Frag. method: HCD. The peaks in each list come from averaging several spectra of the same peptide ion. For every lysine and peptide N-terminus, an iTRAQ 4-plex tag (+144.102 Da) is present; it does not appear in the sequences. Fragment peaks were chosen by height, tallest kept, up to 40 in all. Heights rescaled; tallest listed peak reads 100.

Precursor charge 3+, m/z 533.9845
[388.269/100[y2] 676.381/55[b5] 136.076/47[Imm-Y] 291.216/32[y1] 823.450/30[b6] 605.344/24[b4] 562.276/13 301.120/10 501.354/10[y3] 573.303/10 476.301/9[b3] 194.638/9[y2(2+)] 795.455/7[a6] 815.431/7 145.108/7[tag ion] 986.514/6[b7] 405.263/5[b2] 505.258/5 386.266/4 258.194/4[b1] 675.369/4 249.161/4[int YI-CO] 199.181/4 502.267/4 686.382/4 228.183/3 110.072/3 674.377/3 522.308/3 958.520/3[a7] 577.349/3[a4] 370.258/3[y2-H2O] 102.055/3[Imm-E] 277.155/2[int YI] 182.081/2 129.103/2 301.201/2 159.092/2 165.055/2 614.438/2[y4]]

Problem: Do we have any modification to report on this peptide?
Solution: None.

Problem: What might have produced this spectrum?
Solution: IFAEAFYIIPK
Est. probability: 99%

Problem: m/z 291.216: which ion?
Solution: Peak m/z 291.216 -> y1: the last residue (K), charge 1+.

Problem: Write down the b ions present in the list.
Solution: b1, b2, b3, b4, b5, b6 and b7.